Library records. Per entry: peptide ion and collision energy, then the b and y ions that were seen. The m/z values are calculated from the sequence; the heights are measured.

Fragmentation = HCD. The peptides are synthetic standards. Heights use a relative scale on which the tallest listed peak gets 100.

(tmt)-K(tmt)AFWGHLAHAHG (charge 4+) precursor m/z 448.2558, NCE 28
211.101	2	y4(2+)
213.098	28	y2
246.619	2	y5(2+)
284.135	11	y3
294.218	3	b1(2+)
303.161	10	y6(2+)
329.736	3	b2(2+)
371.691	7	y7(2+)
395.903	52	b6(3+)
400.202	1	y8(2+)
403.270	7	b3(2+)
421.194	13	y4
433.597	12	b7(3+)
457.276	11	b8(3+)
492.231	38	y5
496.310	10	b4(2+)
502.963	26	b9(3+)
524.821	100	b5(2+)
526.642	22	b10(3+)
593.350	49	b6(2+)
605.315	20	y6
649.892	8	b7(2+)
685.411	17	b8(2+)
799.396	1	y8
1048.634	1	b5

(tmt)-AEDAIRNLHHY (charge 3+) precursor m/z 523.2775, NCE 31
182.081	2	y1
319.140	16	y2
430.250	2	b2
443.253	2	b6(2+)
500.275	5	b7(2+)
512.278	5	y8(2+)
545.277	12	b3
556.817	12	b8(2+)
616.314	4	b4
625.346	100	b9(2+)
693.876	4	b10(2+)
729.398	2	b5
1112.626	2	b8

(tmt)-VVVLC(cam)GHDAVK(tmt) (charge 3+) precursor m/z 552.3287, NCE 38
329.239	24	b1
376.276	78	y1
399.737	30	y5(2+)
428.248	6	y6(2+)
428.307	49	b2
475.344	54	y2
497.789	21	b7(2+)
508.263	12	y7(2+)
527.375	93	b3
546.381	91	y3
555.302	94	b8(2+)
564.805	6	y8(2+)
590.821	27	b9(2+)
614.339	4	y9(2+)
640.355	4	b10(2+)
640.460	53	b4
661.408	100	y4
663.874	3	y10(2+)
798.467	8	y5
800.490	27	b5
855.489	11	y6
857.512	40	b6
1015.519	4	y7
1128.603	2	y8

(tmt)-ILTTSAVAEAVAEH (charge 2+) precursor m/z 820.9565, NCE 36
156.077	100	y1
285.119	17	y2
343.254	20	b1
356.156	29	y3
455.225	8	y4
456.338	18	b2
526.262	6	y5
557.386	13	b3
655.305	2	y6
658.434	12	b4
726.342	3	y7
745.466	21	b5
816.503	59	b6
915.571	47	b7
986.608	22	b8
1115.651	26	b9
1186.688	23	b10
1285.756	8	b11
1356.794	3	b12
1485.836	3	b13

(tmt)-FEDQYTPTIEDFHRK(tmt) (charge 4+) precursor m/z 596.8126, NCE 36
335.222	1	y3(2+)
376.276	12	y1
377.239	5	b1
408.756	21	y4(2+)
457.924	6	y9(3+)
466.269	7	y5(2+)
506.281	8	b2
530.790	7	y6(2+)
587.333	17	y7(2+)
621.308	40	b3
637.856	27	y8(2+)
686.383	100	y9(2+)
736.907	9	y10(2+)
749.367	58	b4
816.504	6	y4
912.430	19	b5
931.531	1	y5
1013.478	4	b6
1060.574	2	y6
1173.658	1	y7
1274.705	1	y8

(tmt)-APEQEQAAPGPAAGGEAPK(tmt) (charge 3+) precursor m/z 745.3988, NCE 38
237.168	3	y2(2+)
301.207	21	b1
376.276	17	y1
398.260	2	b2
473.328	100	y2
513.793	14	y9(2+)
527.303	24	b3
542.303	4	y10(2+)
544.366	30	y3
590.830	40	y11(2+)
626.348	2	y12(2+)
655.361	27	b4
673.408	7	y4
730.430	20	y5
784.404	25	b5
787.451	51	y6
858.488	26	y7
912.462	23	b6
929.525	5	y8
983.500	38	b7
1026.578	14	y9
1054.537	50	b8
1083.600	4	y10
1180.652	16	y11
1208.611	3	b10

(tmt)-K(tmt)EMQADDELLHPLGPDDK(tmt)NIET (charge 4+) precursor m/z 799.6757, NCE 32
358.739	4	b2(2+)
488.289	4	b4(2+)
580.803	4	y8(2+)
581.321	21	b6(2+)
590.315	29	b11(3+)
609.314	8	y9(2+)
622.666	8	b12(3+)
638.834	21	b7(2+)
660.361	17	b13(3+)
679.368	12	b14(3+)
703.355	46	b8(2+)
714.383	54	y11(2+)
750.061	4	b16(3+)
759.897	100	b9(2+)
782.912	8	y12(2+)
788.403	8	b17(3+)
816.439	100	b10(2+)
833.493	12	y5
884.969	21	b11(2+)
948.520	8	y6
1160.600	12	y8
1217.621	25	y9
1330.705	4	y10
1427.758	17	y11

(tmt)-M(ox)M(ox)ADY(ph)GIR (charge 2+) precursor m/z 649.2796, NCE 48
175.119	100	y1
288.203	9	y2
345.224	11	y3
377.206	6	b1
588.254	78	y4
703.281	8	y5
774.318	21	y6

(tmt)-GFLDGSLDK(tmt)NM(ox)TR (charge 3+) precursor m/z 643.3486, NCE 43
175.119	88	y1
276.167	31	y2
287.192	45	b1
423.202	2	y3
434.260	65	b2
447.755	9	y5(2+)
547.344	37	b3
633.837	4	y9(2+)
662.371	100	b4
696.400	14	b9(2+)
719.393	25	b5
753.422	16	b10(2+)
806.425	27	b6
919.509	5	b7
1034.536	28	b8

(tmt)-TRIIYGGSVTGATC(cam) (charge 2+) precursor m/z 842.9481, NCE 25
179.048	28	y1
280.096	55	y2
351.133	7	y3
408.155	7	y4
487.319	3	b2
509.202	18	y5
539.316	3	b8(2+)
588.851	8	b9(2+)
600.403	2	b3
608.271	3	y6
639.374	16	b10(2+)
667.885	23	b11(2+)
703.404	78	b12(2+)
713.487	14	b4
753.927	100	b13(2+)
809.346	3	y9
876.550	9	b5
933.572	2	b6
972.409	5	y10
990.593	2	b7
1077.625	2	b8
1176.694	12	b9
1277.741	8	b10
1334.763	2	b11
1405.800	11	b12
1506.848	4	b13

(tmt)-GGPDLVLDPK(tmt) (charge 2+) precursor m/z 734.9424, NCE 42
287.192	8	b1
344.213	11	b2
376.276	13	y1
441.266	1	b3
473.328	100	y2
556.293	59	b4
588.355	2	y3
669.377	19	b5
701.440	1	y4
768.445	11	b6
881.529	4	b7
996.556	13	b8

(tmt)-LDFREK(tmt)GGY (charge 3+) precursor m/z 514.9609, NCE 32
182.081	2	y1
343.254	2	b1
458.281	55	b2
543.301	100	y7(2+)
600.814	1	y8(2+)
605.350	1	b3
653.382	2	y4
782.425	2	y5

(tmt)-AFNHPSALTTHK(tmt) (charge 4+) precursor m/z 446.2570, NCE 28
257.171	41	y2(2+)
301.207	5	b1
307.695	11	y3(2+)
350.192	31	b4(2+)
358.219	10	y4(2+)
361.884	78	y8(3+)
376.276	69	y1
407.570	5	y9(3+)
414.761	9	y5(2+)
445.584	2	y10(3+)
448.276	10	b2
450.279	13	y6(2+)
469.584	2	b11(3+)
477.753	13	b7(2+)
493.795	43	y7(2+)
513.335	30	y2
534.295	22	b8(2+)
542.322	100	y8(2+)
562.319	100	b3
584.819	4	b9(2+)
614.382	12	y3
635.343	3	b10(2+)
699.378	33	b4
715.430	11	y4
828.514	2	y5

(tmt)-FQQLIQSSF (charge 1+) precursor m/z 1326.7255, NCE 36
377.239	26	b1
505.297	46	b2
633.356	100	b3
746.440	60	b4
859.524	23	b5
987.582	11	b6
1074.615	2	b7